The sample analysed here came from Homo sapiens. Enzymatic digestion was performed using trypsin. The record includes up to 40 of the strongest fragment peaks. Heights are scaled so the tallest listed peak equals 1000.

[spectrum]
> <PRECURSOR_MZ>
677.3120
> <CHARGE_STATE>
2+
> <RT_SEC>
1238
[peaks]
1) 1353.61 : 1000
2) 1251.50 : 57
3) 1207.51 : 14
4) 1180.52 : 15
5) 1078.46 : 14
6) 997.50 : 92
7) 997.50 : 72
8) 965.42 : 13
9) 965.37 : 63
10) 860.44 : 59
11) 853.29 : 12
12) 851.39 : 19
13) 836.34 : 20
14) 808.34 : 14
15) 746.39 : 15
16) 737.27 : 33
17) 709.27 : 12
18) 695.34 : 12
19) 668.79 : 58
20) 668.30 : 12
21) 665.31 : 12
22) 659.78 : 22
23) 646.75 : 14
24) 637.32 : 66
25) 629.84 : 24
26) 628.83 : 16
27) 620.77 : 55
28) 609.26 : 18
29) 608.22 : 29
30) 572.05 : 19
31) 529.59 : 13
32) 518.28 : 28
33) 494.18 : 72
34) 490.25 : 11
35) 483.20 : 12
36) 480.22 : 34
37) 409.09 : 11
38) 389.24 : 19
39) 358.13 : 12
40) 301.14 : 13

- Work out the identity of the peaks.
  389.24,y3
480.22,internal HNEV
490.25,y8-H2O++
494.18,b3
518.28,y4
608.22,b4
620.77,y9++
668.30,precursor-H2O++
668.79,precursor-NH3++
709.27,a5
737.27,b5
808.34,a6
836.34,b6
860.44,y7
965.37,b7
997.50,y8
1078.46,b8
1207.51,b9
1353.61,precursor

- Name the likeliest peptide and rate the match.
  LY[+79.9663]HNEVEIEK [99%]